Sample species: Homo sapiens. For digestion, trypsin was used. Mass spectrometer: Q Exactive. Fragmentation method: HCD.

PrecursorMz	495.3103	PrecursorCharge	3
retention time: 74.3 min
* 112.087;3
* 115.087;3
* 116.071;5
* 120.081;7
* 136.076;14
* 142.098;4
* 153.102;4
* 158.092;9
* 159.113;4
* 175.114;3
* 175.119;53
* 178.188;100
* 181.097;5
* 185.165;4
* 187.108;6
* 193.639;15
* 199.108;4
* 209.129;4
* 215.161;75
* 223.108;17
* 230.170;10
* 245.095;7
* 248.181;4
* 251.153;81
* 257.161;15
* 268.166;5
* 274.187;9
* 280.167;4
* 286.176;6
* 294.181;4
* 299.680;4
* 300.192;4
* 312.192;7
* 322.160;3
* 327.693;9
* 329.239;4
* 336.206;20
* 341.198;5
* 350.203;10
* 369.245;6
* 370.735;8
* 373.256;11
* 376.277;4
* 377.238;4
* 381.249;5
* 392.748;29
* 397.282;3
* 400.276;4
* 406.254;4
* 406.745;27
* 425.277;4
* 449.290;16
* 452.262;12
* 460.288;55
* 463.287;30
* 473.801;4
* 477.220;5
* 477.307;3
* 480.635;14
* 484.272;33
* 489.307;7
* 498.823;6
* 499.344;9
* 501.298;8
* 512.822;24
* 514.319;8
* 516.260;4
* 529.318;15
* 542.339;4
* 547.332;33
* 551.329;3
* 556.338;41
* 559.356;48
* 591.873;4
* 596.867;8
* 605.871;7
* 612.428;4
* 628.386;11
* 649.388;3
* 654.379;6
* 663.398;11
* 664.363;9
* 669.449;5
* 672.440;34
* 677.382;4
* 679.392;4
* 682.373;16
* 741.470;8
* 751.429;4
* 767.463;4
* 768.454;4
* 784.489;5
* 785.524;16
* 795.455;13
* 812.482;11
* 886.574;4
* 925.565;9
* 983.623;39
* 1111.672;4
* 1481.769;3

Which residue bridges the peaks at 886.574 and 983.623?
gap=97.049; residue=proline (P); residue mass=97.053

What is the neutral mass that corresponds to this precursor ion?
1482.909 Da, obtained as 3 × (m/z − 1.00728).

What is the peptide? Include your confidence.
(+229.16)-RDPTLLVSVVR
P(correct): 99%

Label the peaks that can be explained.
175.12 -> y1; 274.19 -> y2; 373.26 -> y3; 460.29 -> y4; 559.36 -> y5; 672.44 -> y6; 785.52 -> y7; 886.57 -> y8; 983.62 -> y9; 193.64 -> b1++; 501.30 -> b2; 251.15 -> b2++; 299.68 -> b3++; 350.20 -> b4++; 812.48 -> b5; 406.75 -> b5++; 925.57 -> b6; 463.29 -> b6++; 512.82 -> b7++; 1111.67 -> b8; 556.34 -> b8++; 605.87 -> b9++; 158.09 -> y1-NH3; 257.16 -> y2-NH3; 484.27 -> b2-NH3; 682.37 -> b4-NH3; 341.20 -> b4-H2O++; 795.46 -> b5-NH3; 547.33 -> b8-H2O++; 596.87 -> b9-H2O++; 784.49 -> a5; 489.31 -> precursor-H2O+++; 159.11 -> int. VS-CO; 181.10 -> int. PT-H2O; 187.11 -> int. VS; 199.11 -> int. PT; 268.17 -> int. VSV-H2O; 286.18 -> int. VSV; 294.18 -> int. PTL-H2O; 300.19 -> int. LVS; 312.19 -> int. PTL; 425.28 -> int. PTLL; 112.09 -> R-NH3 immonium; 230.17 -> intact tag

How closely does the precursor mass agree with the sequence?
Using the theoretical m/z of 495.3101, one obtains an error of +0.4 ppm.

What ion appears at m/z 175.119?
Identity of m/z 175.119: y1 - the last residue (R), charge 1+.

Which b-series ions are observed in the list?
b1, b2, b3, b4, b5, b6, b7, b8 and b9.